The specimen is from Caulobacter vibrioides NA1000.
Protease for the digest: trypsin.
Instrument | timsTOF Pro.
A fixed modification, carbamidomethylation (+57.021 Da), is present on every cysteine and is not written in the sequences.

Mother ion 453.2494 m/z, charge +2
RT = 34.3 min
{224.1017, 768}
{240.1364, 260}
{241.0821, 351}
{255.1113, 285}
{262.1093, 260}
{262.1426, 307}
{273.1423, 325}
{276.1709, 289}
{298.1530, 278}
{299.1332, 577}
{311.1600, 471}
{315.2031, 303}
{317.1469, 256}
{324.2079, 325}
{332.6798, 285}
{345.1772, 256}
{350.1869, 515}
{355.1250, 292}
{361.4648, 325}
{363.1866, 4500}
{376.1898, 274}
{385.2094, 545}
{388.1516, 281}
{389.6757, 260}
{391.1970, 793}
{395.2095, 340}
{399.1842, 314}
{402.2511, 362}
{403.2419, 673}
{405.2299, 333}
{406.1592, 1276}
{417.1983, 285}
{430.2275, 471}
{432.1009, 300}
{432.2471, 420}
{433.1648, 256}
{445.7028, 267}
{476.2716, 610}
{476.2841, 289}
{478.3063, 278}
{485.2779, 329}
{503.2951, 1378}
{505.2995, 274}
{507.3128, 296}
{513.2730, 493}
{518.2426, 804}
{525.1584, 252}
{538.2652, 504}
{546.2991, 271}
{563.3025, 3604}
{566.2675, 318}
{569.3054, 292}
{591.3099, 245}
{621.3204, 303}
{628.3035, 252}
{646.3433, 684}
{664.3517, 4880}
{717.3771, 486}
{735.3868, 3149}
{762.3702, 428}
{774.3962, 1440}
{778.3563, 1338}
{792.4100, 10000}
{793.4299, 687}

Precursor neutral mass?
Take the m/z, subtract 1.00728, multiply what remains by 2, and you get 904.484 Da.

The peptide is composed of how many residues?
Residue count: 9.

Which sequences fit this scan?
LGATSITDK
How sure: secure, 99%

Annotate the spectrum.
m/z 262.14: y2
m/z 317.15: GATS internal
m/z 332.68: y6^2+
m/z 345.18: y3-H2O
m/z 363.19: y3
m/z 417.20: SITD internal
m/z 430.23: b5
m/z 476.27: y4
m/z 563.30: y5
m/z 646.34: y6-H2O
m/z 664.35: y6
m/z 717.38: y7-H2O
m/z 735.39: y7
m/z 774.40: y8-H2O
m/z 792.41: y8

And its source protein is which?
Methylmalonyl CoA epimerase (CCNA_02011, A0A0H3C7Z1), residues 26 to 34.

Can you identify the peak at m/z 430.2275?
m/z 430.2275, ion b5, the first 5 residues (LGATS), charge 1+.